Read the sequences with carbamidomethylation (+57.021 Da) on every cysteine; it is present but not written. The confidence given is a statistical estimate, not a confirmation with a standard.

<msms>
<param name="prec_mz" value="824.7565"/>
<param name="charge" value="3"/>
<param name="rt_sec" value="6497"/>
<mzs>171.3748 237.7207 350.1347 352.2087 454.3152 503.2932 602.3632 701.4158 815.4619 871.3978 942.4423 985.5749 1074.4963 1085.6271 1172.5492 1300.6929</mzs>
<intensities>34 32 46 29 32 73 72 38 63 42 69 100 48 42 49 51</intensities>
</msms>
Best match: YMHSGPVVAMVWEGLNVVK(+42.01)TGR 90%
Molecular formula: C111H174N30O30S2
Mass error: +0.9 ppm
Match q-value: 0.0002
Neutral mass: 2471.248 Da
Residues whose order the peaks leave open: Y1-V8, M10-V11, W12-E13, G14-L15, K19-R22
Ions assigned: 503.2932 [y(4)+] | 602.3632 [y(5)+] | 701.4158 [y(6)+] | 815.4619 [y(7)+] | 985.5749 [y(9)+] | 1300.6929 [y(11)+] | 871.3978 [b(8)+] | 942.4423 [b(9)+] | 1172.5492 [b(11)+]

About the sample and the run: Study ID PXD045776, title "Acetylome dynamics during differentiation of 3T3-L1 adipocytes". Taxon: Mus musculus. Recorded for this sample: strain: 3T3-L1; material: differentiating adipocyte cells; extract: acetyl-lysine peptide immunoaffinity enrichment. Cleaved with trypsin. Spectra were acquired on Q Exactive HF.